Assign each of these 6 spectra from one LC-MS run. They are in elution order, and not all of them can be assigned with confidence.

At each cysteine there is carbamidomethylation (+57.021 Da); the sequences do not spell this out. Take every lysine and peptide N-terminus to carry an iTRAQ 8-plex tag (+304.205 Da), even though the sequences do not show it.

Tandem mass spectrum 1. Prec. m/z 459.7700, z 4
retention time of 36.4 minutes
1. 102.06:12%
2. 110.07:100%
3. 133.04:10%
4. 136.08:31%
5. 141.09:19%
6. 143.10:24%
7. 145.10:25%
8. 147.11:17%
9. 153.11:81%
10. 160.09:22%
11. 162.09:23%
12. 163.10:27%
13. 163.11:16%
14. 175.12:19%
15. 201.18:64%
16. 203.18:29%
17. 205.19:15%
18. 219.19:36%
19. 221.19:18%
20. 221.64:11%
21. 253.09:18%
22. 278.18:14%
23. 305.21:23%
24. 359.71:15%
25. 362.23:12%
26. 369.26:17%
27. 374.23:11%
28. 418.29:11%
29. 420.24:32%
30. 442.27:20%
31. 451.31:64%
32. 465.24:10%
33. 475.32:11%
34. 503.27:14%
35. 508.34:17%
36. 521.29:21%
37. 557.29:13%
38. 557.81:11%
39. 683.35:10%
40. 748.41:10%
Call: DTVQIHDITGK via the M+1 peak [99%]
Elemental formula: C66[13C]14H135N21[15N]2O25
Matched intensity: 31%
Assigned peaks:
1. 102.06:12% = unknown
2. 110.07:100% = immonium H
3. 133.04:10% = unknown
4. 136.08:31% = unknown
5. 141.09:19% = unknown
6. 143.10:24% = unknown
7. 145.10:25% = unknown
8. 147.11:17% = unknown
9. 153.11:81% = unknown
10. 160.09:22% = unknown
11. 162.09:23% = unknown
12. 163.10:27% = unknown
13. 163.11:16% = unknown
14. 175.12:19% = unknown
15. 201.18:64% = unknown
16. 203.18:29% = unknown
17. 205.19:15% = unknown
18. 219.19:36% = unknown
19. 221.19:18% = unknown
20. 221.64:11% = unknown
21. 253.09:18% = unknown
22. 278.18:14% = unknown
23. 305.21:23% = whole tag
24. 359.71:15% = unknown
25. 362.23:12% = unknown
26. 369.26:17% = unknown
27. 374.23:11% = unknown
28. 418.29:11% = unknown
29. 420.24:32% = b(1)
30. 442.27:20% = unknown
31. 451.31:64% = y(1)
32. 465.24:10% = unknown
33. 475.32:11% = unknown
34. 503.27:14% = b(2)-H2O
35. 508.34:17% = y(2)
36. 521.29:21% = b(2)
37. 557.29:13% = b(7)^2+
38. 557.81:11% = unknown
39. 683.35:10% = unknown
40. 748.41:10% = b(4)

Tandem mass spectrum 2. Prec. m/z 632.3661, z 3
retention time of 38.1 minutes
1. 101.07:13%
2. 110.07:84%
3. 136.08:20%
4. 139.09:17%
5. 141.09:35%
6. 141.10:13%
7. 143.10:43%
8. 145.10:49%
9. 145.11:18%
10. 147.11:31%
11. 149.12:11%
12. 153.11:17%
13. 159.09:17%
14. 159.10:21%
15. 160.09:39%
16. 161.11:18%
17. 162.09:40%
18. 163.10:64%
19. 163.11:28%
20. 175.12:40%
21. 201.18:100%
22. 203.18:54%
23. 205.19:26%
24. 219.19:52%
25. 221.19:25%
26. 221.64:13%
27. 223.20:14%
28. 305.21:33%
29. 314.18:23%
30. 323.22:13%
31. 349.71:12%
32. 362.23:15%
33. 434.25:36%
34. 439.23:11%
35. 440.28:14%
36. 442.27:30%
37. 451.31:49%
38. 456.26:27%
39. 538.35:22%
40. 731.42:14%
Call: no confident match

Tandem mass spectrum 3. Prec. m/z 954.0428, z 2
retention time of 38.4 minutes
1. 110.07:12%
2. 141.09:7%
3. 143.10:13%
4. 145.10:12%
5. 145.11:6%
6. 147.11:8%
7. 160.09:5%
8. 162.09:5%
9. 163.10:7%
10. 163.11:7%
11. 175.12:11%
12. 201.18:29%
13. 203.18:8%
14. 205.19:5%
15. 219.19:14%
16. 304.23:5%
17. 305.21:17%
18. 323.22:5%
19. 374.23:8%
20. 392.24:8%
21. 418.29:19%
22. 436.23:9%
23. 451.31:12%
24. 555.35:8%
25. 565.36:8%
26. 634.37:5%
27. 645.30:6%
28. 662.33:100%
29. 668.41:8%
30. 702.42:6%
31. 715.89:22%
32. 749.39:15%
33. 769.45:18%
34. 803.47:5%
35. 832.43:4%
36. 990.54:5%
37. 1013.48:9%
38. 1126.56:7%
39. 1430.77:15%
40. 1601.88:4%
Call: SLEDLQLTHNK via the M+1 peak [99%]
Elemental formula: C69[13C]14H140N22[15N]2O26
Matched intensity: 20%
Assigned peaks:
1. 110.07:12% = immonium H
2. 141.09:7% = unknown
3. 143.10:13% = unknown
4. 145.10:12% = unknown
5. 145.11:6% = unknown
6. 147.11:8% = unknown
7. 160.09:5% = unknown
8. 162.09:5% = unknown
9. 163.10:7% = unknown
10. 163.11:7% = unknown
11. 175.12:11% = unknown
12. 201.18:29% = unknown
13. 203.18:8% = unknown
14. 205.19:5% = unknown
15. 219.19:14% = unknown
16. 304.23:5% = unknown
17. 305.21:17% = whole tag
18. 323.22:5% = unknown
19. 374.23:8% = unknown
20. 392.24:8% = b(1)
21. 418.29:19% = unknown
22. 436.23:9% = unknown
23. 451.31:12% = y(1)
24. 555.35:8% = unknown
25. 565.36:8% = y(2)
26. 634.37:5% = b(3)
27. 645.30:6% = unknown
28. 662.33:100% = unknown
29. 668.41:8% = unknown
30. 702.42:6% = y(3)
31. 715.89:22% = unknown
32. 749.39:15% = b(4)
33. 769.45:18% = unknown
34. 803.47:5% = y(4)
35. 832.43:4% = unknown
36. 990.54:5% = b(6)
37. 1013.48:9% = unknown
38. 1126.56:7% = unknown
39. 1430.77:15% = unknown
40. 1601.88:4% = unknown

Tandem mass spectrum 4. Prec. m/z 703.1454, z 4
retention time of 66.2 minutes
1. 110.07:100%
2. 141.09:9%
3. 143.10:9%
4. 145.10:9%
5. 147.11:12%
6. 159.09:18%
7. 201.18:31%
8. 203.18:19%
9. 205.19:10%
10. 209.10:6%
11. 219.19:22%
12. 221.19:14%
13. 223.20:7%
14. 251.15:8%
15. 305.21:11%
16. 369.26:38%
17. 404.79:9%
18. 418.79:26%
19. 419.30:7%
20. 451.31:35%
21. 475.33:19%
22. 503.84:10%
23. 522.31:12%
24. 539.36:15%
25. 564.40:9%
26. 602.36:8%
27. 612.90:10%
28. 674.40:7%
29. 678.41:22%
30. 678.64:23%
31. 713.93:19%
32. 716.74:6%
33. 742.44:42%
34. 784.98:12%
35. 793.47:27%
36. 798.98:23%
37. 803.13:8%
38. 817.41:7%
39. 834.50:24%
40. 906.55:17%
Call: IFFRADKTAAEENQEK [25%] / AVDDLNLHSYSNLPIWVNK via the M+3 peak [25%]
More than one sequence is compatible with the scan.
Assigned peaks, assuming the first:
1. 110.07:100% = unknown
2. 141.09:9% = unknown
3. 143.10:9% = unknown
4. 145.10:9% = unknown
5. 147.11:12% = unknown
6. 159.09:18% = unknown
7. 201.18:31% = unknown
8. 203.18:19% = unknown
9. 205.19:10% = unknown
10. 209.10:6% = unknown
11. 219.19:22% = unknown
12. 221.19:14% = unknown
13. 223.20:7% = unknown
14. 251.15:8% = unknown
15. 305.21:11% = unknown
16. 369.26:38% = unknown
17. 404.79:9% = unknown
18. 418.79:26% = unknown
19. 419.30:7% = unknown
20. 451.31:35% = y(1)
21. 475.33:19% = unknown
22. 503.84:10% = unknown
23. 522.31:12% = unknown
24. 539.36:15% = unknown
25. 564.40:9% = unknown
26. 602.36:8% = unknown
27. 612.90:10% = unknown
28. 674.40:7% = unknown
29. 678.41:22% = unknown
30. 678.64:23% = unknown
31. 713.93:19% = unknown
32. 716.74:6% = unknown
33. 742.44:42% = unknown
34. 784.98:12% = unknown
35. 793.47:27% = unknown
36. 798.98:23% = unknown
37. 803.13:8% = unknown
38. 817.41:7% = unknown
39. 834.50:24% = unknown
40. 906.55:17% = unknown

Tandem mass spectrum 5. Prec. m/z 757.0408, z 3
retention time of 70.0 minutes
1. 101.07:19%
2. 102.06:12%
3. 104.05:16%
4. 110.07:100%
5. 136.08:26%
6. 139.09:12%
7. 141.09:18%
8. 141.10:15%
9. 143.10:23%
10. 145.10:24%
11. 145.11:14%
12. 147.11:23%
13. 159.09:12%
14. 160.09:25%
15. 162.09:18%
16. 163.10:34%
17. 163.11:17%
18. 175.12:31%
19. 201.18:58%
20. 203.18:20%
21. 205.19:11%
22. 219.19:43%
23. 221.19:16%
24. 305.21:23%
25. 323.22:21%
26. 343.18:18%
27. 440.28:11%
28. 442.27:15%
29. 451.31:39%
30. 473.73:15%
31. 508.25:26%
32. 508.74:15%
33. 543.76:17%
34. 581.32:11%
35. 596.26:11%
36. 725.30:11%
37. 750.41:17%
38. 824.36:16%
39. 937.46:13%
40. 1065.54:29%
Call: HQDFNSAVQLVENFCR via the M+1 peak [98%]
Elemental formula: C91[13C]7H150N29[15N]O30S
Matched intensity: 38%
Assigned peaks:
1. 101.07:19% = immonium Q
2. 102.06:12% = immonium E
3. 104.05:16% = unknown
4. 110.07:100% = immonium H
5. 136.08:26% = unknown
6. 139.09:12% = unknown
7. 141.09:18% = unknown
8. 141.10:15% = unknown
9. 143.10:23% = unknown
10. 145.10:24% = unknown
11. 145.11:14% = unknown
12. 147.11:23% = unknown
13. 159.09:12% = unknown
14. 160.09:25% = unknown
15. 162.09:18% = unknown
16. 163.10:34% = unknown
17. 163.11:17% = unknown
18. 175.12:31% = y(1)
19. 201.18:58% = unknown
20. 203.18:20% = unknown
21. 205.19:11% = unknown
22. 219.19:43% = unknown
23. 221.19:16% = unknown
24. 305.21:23% = whole tag
25. 323.22:21% = unknown
26. 343.18:18% = b(3)^2+
27. 440.28:11% = unknown
28. 442.27:15% = b(1)
29. 451.31:39% = unknown
30. 473.73:15% = b(5)^2+
31. 508.25:26% = b(6)-H2O^2+
32. 508.74:15% = b(6)-NH3^2+
33. 543.76:17% = b(7)-H2O^2+
34. 581.32:11% = unknown
35. 596.26:11% = y(4)
36. 725.30:11% = y(5)
37. 750.41:17% = unknown
38. 824.36:16% = y(6)
39. 937.46:13% = y(7)
40. 1065.54:29% = unknown

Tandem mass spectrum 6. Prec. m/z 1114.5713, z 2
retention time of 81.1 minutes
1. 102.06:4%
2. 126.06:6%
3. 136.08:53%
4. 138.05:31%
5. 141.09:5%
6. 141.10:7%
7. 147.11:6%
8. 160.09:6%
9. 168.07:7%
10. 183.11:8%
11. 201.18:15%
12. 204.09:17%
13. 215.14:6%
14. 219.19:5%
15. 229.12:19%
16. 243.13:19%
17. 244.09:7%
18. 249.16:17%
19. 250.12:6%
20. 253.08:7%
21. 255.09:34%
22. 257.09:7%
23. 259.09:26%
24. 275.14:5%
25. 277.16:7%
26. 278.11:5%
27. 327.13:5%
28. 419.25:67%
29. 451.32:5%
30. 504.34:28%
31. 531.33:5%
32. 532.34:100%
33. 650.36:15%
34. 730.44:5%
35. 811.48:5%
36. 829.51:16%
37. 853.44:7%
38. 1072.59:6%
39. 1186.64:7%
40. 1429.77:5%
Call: NIPTVNENLENYYLEV [90%]
Elemental formula: C93[13C]7H154N23[15N]O33
Matched intensity: 62%
Termini: one end was not made by the enzyme
Assigned peaks:
1. 102.06:4% = immonium E
2. 126.06:6% = unknown
3. 136.08:53% = immonium Y
4. 138.05:31% = unknown
5. 141.09:5% = unknown
6. 141.10:7% = unknown
7. 147.11:6% = unknown
8. 160.09:6% = unknown
9. 168.07:7% = unknown
10. 183.11:8% = unknown
11. 201.18:15% = unknown
12. 204.09:17% = unknown
13. 215.14:6% = internal LE-CO
14. 219.19:5% = unknown
15. 229.12:19% = y(2)-H2O
16. 243.13:19% = internal LE
17. 244.09:7% = internal NE
18. 249.16:17% = internal YL-CO
19. 250.12:6% = internal NY-CO
20. 253.08:7% = unknown
21. 255.09:34% = unknown
22. 257.09:7% = unknown
23. 259.09:26% = unknown
24. 275.14:5% = unknown
25. 277.16:7% = internal YL
26. 278.11:5% = internal NY
27. 327.13:5% = internal YY
28. 419.25:67% = b(1)
29. 451.32:5% = unknown
30. 504.34:28% = a(2)
31. 531.33:5% = unknown
32. 532.34:100% = b(2)
33. 650.36:15% = unknown
34. 730.44:5% = b(4)
35. 811.48:5% = unknown
36. 829.51:16% = b(5)
37. 853.44:7% = unknown
38. 1072.59:6% = b(7)
39. 1186.64:7% = b(8)
40. 1429.77:5% = unknown

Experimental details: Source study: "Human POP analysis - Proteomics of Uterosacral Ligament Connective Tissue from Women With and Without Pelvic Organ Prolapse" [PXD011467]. Organism(s): Homo sapiens. Experimental condition: material: uterosacral ligament connective tissue. Proteins were digested with trypsin. The instrument used was Q Exactive.